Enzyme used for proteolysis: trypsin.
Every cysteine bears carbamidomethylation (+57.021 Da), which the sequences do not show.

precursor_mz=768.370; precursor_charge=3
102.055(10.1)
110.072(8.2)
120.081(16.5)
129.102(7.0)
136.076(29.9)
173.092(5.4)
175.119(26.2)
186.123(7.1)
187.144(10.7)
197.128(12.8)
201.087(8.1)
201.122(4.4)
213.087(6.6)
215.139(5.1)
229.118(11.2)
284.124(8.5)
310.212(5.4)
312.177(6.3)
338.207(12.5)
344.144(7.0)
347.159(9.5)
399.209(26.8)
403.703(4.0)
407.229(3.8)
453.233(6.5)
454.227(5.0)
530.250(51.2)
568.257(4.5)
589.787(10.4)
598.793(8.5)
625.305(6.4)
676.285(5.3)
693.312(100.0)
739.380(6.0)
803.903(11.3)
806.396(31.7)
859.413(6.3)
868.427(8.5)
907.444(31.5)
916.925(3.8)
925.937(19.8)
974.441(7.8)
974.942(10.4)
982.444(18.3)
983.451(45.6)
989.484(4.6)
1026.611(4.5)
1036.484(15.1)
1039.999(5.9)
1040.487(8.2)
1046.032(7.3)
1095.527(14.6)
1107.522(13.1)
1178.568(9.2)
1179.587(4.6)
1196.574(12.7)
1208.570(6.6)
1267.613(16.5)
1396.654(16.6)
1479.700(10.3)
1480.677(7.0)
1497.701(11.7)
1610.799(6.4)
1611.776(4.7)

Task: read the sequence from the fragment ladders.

The precursor at m/z 768.370 with charge 3+ has a neutral mass of 2302.088 Da.

y ladder (C-terminus first), start = water + proton (19.018):
y1 175.119: +156.101 = R
y2 312.177: +137.058 = H
y3 399.209: +87.032 = S
y4 530.250: +131.041 = M
y5 693.312: +163.062 = Y
y6 806.396: +113.084 = L/I
y7 907.444: +101.048 = T
y8 1036.484: +129.040 = E
y9 1107.522: +71.038 = A
y10 1208.570: +101.048 = T
The last y ion falls 1094.53 short of MH+, which corresponds to a stretch of undetermined residues

b ions: N-terminus first, starting mass one proton (1.007):
b? 338.207: +337.200 = a stretch of undetermined residues
b? 453.233: +115.026 = D
b? 568.257: +115.024 = D
b? 982.444: +414.187 = a stretch of undetermined residues
b? 1095.527: +113.083 = L/I
b? 1196.574: +101.047 = T
b? 1267.613: +71.039 = A
b? 1396.654: +129.041 = E
b? 1497.701: +101.047 = T
b? 1610.799: +113.098 = L/I

Partial sequence: [337.200 Da]DD[414.187 Da]LTAETLYMSHR. Mass does not tell L from I, so L stands for either.

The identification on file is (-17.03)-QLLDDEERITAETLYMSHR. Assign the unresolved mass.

337.200 = (-17.03)-QLL (calculated 337.200)
414.187 = EER (calculated 414.186)
Whole peptide: calculated 2302.090 Da, measured 2302.088.

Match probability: 99%
Peak labels: 175.119 is y1 | 312.177 is y2 | 399.209 is y3 | 530.250 is y4 | 693.312 is y5 | 347.159 is y5^2+ | 806.396 is y6 | 403.703 is y6^2+ | 907.444 is y7 | 454.227 is y7^2+ | 1036.484 is y8 | 1107.522 is y9 | 1208.570 is y10 | 739.380 is y12^2+ | 803.903 is y13^2+ | 868.427 is y14^2+ | 925.937 is y15^2+ | 983.451 is y16^2+ | 1039.999 is y17^2+ | 338.207 is b3 | 453.233 is b4 | 568.257 is b5 | 982.444 is b8 | 1095.527 is b9 | 1196.574 is b10 | 598.793 is b10^2+ | 1267.613 is b11 | 1396.654 is b12 | 1497.701 is b13 | 1610.799 is b14 | 676.285 is y5-NH3 | 859.413 is y14-H2O^2+ | 916.925 is y15-H2O^2+ | 974.441 is y16-H2O^2+ | 974.942 is y16-NH3^2+ | 1178.568 is b10-H2O | 589.787 is b10-H2O^2+ | 625.305 is b11-H2O^2+ | 1479.700 is b13-H2O | 1480.677 is b13-NH3 | 197.128 is a2 | 310.212 is a3 | 173.092 is TA internal | 187.144 is IT-CO internal | 201.087 is AE internal | 201.122 is LD-CO internal | 215.139 is IT internal | 229.118 is LD internal | 344.144 is LDD internal | 102.055 is imm. E | 110.072 is imm. H | 136.076 is imm. Y